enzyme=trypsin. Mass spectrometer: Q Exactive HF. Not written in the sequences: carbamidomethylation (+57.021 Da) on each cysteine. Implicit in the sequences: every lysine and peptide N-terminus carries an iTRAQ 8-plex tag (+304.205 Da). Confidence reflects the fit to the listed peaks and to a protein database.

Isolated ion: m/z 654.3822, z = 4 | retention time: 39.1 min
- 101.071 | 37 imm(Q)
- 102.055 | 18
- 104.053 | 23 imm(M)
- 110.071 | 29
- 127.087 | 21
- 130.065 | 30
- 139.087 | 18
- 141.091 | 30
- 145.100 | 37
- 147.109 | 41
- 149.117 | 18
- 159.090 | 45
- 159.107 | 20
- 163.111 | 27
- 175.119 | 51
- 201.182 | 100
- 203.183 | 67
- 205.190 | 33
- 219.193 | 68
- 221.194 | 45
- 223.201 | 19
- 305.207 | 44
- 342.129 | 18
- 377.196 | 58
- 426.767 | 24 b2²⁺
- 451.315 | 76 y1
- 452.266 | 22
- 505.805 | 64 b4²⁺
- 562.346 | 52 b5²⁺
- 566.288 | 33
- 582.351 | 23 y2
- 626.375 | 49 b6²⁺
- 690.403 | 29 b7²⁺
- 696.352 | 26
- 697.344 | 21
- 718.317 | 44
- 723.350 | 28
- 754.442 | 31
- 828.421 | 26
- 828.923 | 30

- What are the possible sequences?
  KDSAIQQQVANLQMK - firm

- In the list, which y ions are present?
  y1 and y2.

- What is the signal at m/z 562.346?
  m/z 562.346: b5²⁺, the first 5 residues (KDSAI), charge 2+.

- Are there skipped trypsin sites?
  Uncut after K1; total 1.

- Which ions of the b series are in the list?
  b2, b4, b5, b6 and b7.